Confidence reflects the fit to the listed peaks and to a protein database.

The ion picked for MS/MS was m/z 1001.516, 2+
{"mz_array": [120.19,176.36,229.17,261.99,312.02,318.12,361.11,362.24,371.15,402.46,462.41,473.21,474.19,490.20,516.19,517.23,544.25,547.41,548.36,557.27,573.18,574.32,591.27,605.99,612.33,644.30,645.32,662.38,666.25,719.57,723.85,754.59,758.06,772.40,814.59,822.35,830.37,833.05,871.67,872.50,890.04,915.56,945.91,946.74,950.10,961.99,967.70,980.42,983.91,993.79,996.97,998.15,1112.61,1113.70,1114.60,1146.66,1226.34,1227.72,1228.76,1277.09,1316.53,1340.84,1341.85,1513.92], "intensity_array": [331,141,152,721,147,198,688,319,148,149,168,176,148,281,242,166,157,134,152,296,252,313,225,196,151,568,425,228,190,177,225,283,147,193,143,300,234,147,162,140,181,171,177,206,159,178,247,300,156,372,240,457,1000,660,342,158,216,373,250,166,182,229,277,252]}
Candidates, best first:
  (+43.01)-AFVETALDPENLDAAVKR (prob. 85%)
Molecular formula: C87H140N24O30; Monoisotopic mass: 2001.0167 Da; Explained intensity: 39%; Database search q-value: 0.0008; Observed mass: 2001.017 Da
Annotated peaks: immonium F = 120.19, b2 = 261.99, b3 = 361.11, y3 = 402.46, y4 = 473.21, b4 = 490.20, y5 = 544.25, b5-H2O = 573.18, b5 = 591.27, b6-H2O = 644.30, b6 = 662.38, y7 = 772.40, y10 = 1112.61, y10 M+1 = 1113.70, y11 = 1227.72, y11 M+1 = 1228.76, y12 = 1340.84

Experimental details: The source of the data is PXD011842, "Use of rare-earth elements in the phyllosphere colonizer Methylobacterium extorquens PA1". Organism: Methylorubrum extorquens PA1. Sample details: strain: PA1; material: bacterial cells; setting: in planta (Arabidopsis thaliana phyllosphere). The digestion used trypsin. The peptide ions were fragmented by HCD; the mass spectrometer was Orbitrap Fusion. Fragments were measured at unit resolution, so match them within 0.5 m/z.